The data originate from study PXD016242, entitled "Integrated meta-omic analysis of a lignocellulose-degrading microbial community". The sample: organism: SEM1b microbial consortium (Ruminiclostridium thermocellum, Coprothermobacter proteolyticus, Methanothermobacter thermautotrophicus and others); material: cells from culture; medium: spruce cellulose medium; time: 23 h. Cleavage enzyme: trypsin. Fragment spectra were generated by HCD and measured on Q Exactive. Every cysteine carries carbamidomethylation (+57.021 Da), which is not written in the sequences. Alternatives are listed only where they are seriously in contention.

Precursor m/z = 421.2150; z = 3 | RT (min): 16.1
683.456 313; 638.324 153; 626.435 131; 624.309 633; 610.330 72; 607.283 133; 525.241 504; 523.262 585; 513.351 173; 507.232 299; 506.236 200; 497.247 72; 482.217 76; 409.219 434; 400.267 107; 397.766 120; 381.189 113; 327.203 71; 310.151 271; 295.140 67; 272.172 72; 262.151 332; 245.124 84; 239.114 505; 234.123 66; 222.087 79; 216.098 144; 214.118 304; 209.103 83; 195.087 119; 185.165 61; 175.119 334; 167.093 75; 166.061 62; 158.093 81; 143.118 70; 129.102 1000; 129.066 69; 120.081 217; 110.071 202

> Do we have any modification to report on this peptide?
Negative.

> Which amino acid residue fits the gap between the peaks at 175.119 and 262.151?
The distance between the peaks is 87.032, which fits the residue mass of serine (S), 87.032.

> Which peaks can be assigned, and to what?
175.119: y1 +R
262.151: y2 +S
409.219: y3 +F
523.262: y4 +N
624.309: y5 +T
239.114: b2 +TH
310.151: b3 +A
381.189: b4 +A
525.241: b6 +SG
638.324: b7 +I
158.093: y1-NH3
245.124: y2-NH3
506.236: y4-NH3
607.283: y5-NH3
507.232: b6-H2O
497.247: a6
610.330: a7
209.103: internal HA
216.098: internal TN
110.071: imm H
120.081: imm F

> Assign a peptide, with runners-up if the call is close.
* THAASGITNFSR: 99%